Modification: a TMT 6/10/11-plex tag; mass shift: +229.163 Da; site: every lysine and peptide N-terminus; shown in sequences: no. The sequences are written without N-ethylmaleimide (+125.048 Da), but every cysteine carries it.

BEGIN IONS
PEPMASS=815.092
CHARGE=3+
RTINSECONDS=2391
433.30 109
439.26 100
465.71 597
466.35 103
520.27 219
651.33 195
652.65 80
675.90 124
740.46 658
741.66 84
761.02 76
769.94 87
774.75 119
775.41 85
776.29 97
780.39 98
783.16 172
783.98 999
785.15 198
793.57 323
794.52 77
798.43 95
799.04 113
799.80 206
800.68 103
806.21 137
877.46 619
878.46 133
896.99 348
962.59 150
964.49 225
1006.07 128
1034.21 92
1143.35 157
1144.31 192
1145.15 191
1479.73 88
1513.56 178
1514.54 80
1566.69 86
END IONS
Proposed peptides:
* MKPDFSS[Formyl]AESPEMSGK, 45%
* MKPDFS[Formyl]SAESPEMSGK, 45%
* none of these, 10%
Positional isomers that this scan does not fully resolve.
From protein: Dehydrogenase/reductase SDR family member 1 (Dhrs1, Q99L04) | Location: 219-234 | Precursor neutral mass: 2442.254 Da
Peaks accounted for (best match): 433.30 = y2 | 439.26 = y6 2+ | 465.71 = b4 2+ | 520.27 = y3 | 651.33 = y4 | 675.90 = b8 2+ | 740.46 = b9 2+ | 780.39 = y5 | 783.98 = b10 2+ | 798.43 = b3-NH3 | 877.46 = y6 | 878.46 = y6 iso1 | 896.99 = b12 2+ | 962.59 = b13 2+ | 964.49 = y7 | 1006.07 = b14 2+ | 1479.73 = b9 | 1513.56 = y12 | 1514.54 = y12 iso1 | 1566.69 = b10

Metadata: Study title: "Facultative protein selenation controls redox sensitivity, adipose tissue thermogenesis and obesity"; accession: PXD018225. The sample was taken from Mus musculus. Protease: trypsin. Precursors were fragmented using CID; instrument: LTQ Orbitrap Velos. Fragment tolerance: 0.5 m/z.